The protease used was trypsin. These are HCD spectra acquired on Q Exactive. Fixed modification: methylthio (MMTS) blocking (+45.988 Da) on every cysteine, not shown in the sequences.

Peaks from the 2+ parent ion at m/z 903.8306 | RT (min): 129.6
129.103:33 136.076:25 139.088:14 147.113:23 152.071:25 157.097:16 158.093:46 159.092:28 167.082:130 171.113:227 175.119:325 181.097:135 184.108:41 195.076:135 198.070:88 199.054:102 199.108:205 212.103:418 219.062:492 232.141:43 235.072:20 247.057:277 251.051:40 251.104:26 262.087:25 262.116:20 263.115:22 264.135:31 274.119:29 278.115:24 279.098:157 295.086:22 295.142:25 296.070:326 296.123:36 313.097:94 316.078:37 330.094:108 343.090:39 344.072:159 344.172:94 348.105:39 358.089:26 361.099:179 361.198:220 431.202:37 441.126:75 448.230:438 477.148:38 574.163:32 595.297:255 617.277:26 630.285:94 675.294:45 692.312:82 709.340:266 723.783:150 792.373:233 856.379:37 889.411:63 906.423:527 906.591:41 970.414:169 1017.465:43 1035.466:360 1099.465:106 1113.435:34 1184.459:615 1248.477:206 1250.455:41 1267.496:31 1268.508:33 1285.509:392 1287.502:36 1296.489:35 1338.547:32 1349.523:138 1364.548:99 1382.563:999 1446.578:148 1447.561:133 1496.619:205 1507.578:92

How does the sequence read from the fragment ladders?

Neutral precursor mass: 1805.647 Da, from m/z 903.8306 at charge 2+.

Starting from water plus a proton (19.018), the y series reads from the C-terminus:
y1 175.119: +156.101 = R
y2 361.198: +186.079 = W
y3 448.230: +87.032 = S
y4 595.297: +147.067 = F
y5 709.340: +114.043 = N
y6 856.379: +147.039 = M(+15.99)
y7 970.414: +114.035 = N
y8 1099.465: +129.051 = E
From the last y ion to the whole peptide (MH+): 707.19 = an open gap

b series, N-terminal end first, starting from the mass of a proton (1.007):
b2 247.057: +246.050 = a gap that fits C(+45.99) + P, or D + M (order open)
b3 361.099: +114.042 = N

b 361.099 plus y 1099.465 differs from the neutral mass plus two protons by 347.10 = an open gap

Reading, N- to C-terminus: [246.050 Da]N[347.10 Da]ENM(ox)NFSWR (unresolved stretches are given as masses).

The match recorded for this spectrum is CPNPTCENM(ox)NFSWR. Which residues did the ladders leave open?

The gap of 246.050 is C(mmts)P, calculated 246.050.
The gap of 347.10 is PTC(mmts), calculated 347.097.
Its calculated mass is 1805.645 Da, and the precursor gives 1805.647.

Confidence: near certain, 99%
Peaks accounted for: 1382.563: y11-CH4SO | 1184.459: y9-CH4SO | 906.423: y7-CH4SO | 219.062: a2 | 448.230: y3 | 1285.509: y10-CH4SO | 1035.466: y8-CH4SO | 175.119: y1 | 247.057: b2 | 709.340: y5 | 595.297: y4 | 792.373: y6-CH4SO | 361.198: y2 | 361.099: b3 | 970.414: y7 | 344.072: b3-NH3 | 723.783: y11^2 | 330.094: internal PTC-H2O | 1099.465: y8 | 344.172: y2-NH3 | 692.312: y5-NH3 | 441.126: b4-NH3 | 158.093: y1-NH3 | 348.105: internal PTC | 343.090: b3-H2O | 477.148: internal PTCE | 431.202: y3-NH3 | 856.379: y6 | 159.092: imm. W